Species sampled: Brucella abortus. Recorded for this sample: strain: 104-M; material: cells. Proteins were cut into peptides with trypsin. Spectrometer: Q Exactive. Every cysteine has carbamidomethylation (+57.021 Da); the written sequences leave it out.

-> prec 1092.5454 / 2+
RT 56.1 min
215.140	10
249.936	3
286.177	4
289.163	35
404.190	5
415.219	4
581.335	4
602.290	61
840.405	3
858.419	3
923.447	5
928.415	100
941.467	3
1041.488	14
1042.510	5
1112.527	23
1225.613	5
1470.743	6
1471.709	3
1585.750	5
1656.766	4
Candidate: TIAELADGSTIAIPNDPTN(+0.98)GGR [0.99]
PTMs: deamidation on N19
Chemical formula: C91H150N26O36
Calculated mass: 2183.0706 Da
Mass error: +2.6 ppm
Intensity explained: 91%
Backbone bonds with an ion: 12 of 21
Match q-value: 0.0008
Order not fixed by the main ion series: T1-I2, L5-A6, D7-S9, P14-D16, P17-T18, G20-R22
Fragment matches: b2 = 215.14; b3 = 286.18; y3 = 289.16; y4 = 404.19; b4 = 415.22; b6-H2O = 581.34; y6 = 602.29; b9-H2O = 840.41; b9 = 858.42; y9 = 928.42; b10-H2O = 941.47; y10 = 1041.49; y11 = 1112.53; y12 = 1225.61; y16 = 1585.75